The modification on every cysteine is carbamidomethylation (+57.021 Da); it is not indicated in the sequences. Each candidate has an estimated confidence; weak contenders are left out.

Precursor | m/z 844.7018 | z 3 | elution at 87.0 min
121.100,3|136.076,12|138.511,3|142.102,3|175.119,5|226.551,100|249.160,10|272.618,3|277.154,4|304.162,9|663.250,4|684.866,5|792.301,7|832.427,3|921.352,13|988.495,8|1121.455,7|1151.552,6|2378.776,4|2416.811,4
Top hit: YIFGGHIAEYMESLEEEDDER
Reliability: fairly confident
Theoretical neutral mass: 2531.0798 Da
Mass error: +1.5 ppm
Bond coverage: 7 of 20
Stretches of unproven order: Y1-I2, F3-E9, M11-E12, S13-E15, E16-D19
Fragment assignments:
136.076	imm Y
175.119	y1
249.160	a2
277.154	b2
304.162	y2
792.301	y6
988.495	b9
1121.455	y9
1151.552	b10

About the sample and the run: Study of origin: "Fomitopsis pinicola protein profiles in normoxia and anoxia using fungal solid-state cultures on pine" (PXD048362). Taxon: Fomitopsis pinicola. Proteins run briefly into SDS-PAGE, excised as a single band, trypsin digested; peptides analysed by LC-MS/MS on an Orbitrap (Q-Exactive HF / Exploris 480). The peptides come from proteins digested with trypsin. Instrument = Orbitrap Exploris 480.